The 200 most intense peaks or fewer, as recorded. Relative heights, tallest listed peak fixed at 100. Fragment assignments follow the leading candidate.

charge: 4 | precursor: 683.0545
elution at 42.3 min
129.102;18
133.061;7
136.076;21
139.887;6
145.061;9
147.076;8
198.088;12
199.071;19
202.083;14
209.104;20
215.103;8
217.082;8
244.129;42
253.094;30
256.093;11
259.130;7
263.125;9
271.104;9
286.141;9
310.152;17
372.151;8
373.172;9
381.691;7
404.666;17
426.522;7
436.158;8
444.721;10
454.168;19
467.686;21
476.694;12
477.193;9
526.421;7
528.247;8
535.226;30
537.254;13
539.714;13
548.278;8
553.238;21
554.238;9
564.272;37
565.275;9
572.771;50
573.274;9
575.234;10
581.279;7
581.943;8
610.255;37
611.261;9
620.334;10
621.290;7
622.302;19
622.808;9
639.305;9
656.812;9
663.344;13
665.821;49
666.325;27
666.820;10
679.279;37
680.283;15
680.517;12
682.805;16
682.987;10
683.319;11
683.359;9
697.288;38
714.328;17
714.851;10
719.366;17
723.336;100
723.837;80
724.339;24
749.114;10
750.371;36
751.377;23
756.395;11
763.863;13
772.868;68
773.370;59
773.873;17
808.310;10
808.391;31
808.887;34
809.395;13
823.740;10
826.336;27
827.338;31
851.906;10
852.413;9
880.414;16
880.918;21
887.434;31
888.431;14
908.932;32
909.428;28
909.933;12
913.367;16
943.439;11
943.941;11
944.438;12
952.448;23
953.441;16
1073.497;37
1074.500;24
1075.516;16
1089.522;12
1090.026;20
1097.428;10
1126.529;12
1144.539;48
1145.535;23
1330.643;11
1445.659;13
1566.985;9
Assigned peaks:
564.272  y6+
663.344  y7+
750.371  y8+
887.434  y9+
1073.497  y11+
537.254  y11++
1144.539  y12+
572.771  y12++
622.302  y13++
1330.643  y14+
665.821  y14++
1445.659  y15+
723.336  y15++
772.868  y16++
808.391  y17++
851.906  y18++
880.414  y19++
908.932  y20++
952.448  y21++
253.094  b2+
454.168  b5+
553.238  b6+
610.255  b7+
697.288  b8+
826.336  b9+
913.367  b10+
528.247  y11-H2O++
1126.529  y12-H2O+
656.812  y14-H2O++
714.328  y15-H2O++
763.863  y16-H2O++
943.439  y21-H2O++
436.158  b5-H2O+
535.226  b6-H2O+
679.279  b8-H2O+
404.666  b9-H2O++
476.694  b11-H2O++
145.061  GS internal
199.071  SE-H2O internal
202.083  GGS internal
215.103  VD internal
217.082  SE internal
244.129  GSV internal
286.141  AVD internal
373.172  VGSE internal
477.193  b11-H2O++ isotope
554.238  b6+ isotope
565.275  y6+ isotope
573.274  y12++ isotope
611.261  b7+ isotope
622.808  y13++ isotope
666.325  y14++ isotope
680.283  b8-H2O+ isotope
723.837  y15++ isotope
724.339  y15++ 2nd isotope
751.377  y8+ isotope
773.370  y16++ isotope
773.873  y16++ 2nd isotope
808.887  y17++ isotope
809.395  y17++ 2nd isotope
852.413  y18++ isotope
880.918  y19++ isotope
888.431  y9+ isotope
909.428  y20++ isotope
909.933  y20++ 2nd isotope
943.941  y21-H2O++ isotope
944.438  y21-H2O++ 2nd isotope
1074.500  y11+ isotope
1145.535  y12+ isotope
Best candidate: DHGGSVGSESGGSAVDSVAGEHSVSGRSSA
Match confidence: 99%
Alternatives: none close
Modifications: none
Monoisotopic mass: 2728.1921 Da
Mass error: -1.2 ppm
Intensity explained: 75%
Backbone bonds with an ion: 20 of 29
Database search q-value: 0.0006
Measured neutral mass: 2728.189 Da
Specificity: one end was not made by the enzyme
Order not fixed by the main ion series: D1-H2, G3-S5, G20-E21, S25-A30

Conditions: Cleavage enzyme: Asp-N. The mass spectrometer used was Orbitrap Exploris 480, with HCD as the fragmentation method.